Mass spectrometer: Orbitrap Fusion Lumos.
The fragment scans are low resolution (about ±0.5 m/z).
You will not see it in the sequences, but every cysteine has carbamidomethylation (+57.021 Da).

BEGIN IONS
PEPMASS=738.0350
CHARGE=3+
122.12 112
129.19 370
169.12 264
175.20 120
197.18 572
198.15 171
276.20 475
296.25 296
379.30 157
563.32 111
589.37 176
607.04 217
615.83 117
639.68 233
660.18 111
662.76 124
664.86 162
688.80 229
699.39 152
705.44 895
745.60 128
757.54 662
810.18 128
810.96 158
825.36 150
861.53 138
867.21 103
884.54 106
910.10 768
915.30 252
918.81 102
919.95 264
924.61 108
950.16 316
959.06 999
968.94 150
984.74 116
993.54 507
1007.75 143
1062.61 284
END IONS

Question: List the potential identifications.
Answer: VPVPTGAFDGPLHS(ph)PPPPPPR
ID confidence: 0.99

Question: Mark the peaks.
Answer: 175.20 -> y1; 563.32 -> y5; 660.18 -> y6; 757.54 -> y7; 379.30 -> y7^2+; 924.61 -> y8; 664.86 -> y12^2+; 959.06 -> y18^2+; 639.68 -> y18^3+; 197.18 -> b2; 296.25 -> b3; 276.20 -> b6^2+; 884.54 -> b9; 810.96 -> y16-98^2+; 861.53 -> y17-98^2+; 950.16 -> y18-18^2+; 169.12 -> a2; 825.36 -> b16^2+ or b17-98^2+; 910.10 -> y18-98^2+ or y17^2+; 705.44 -> prec-98^3+

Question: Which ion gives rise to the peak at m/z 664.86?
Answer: You are looking at y12^2+ at m/z 664.86, which corresponds to the last 12 residues (GPLHSPPPPPPR), charge 2+.

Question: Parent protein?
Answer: Son of sevenless homolog 2 (SOS2, Q07890), residues 1189 to 1209.

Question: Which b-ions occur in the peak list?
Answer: b2, b3, b6 and b9.

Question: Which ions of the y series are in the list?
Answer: y1, y5, y6, y7, y8, y12 and y18.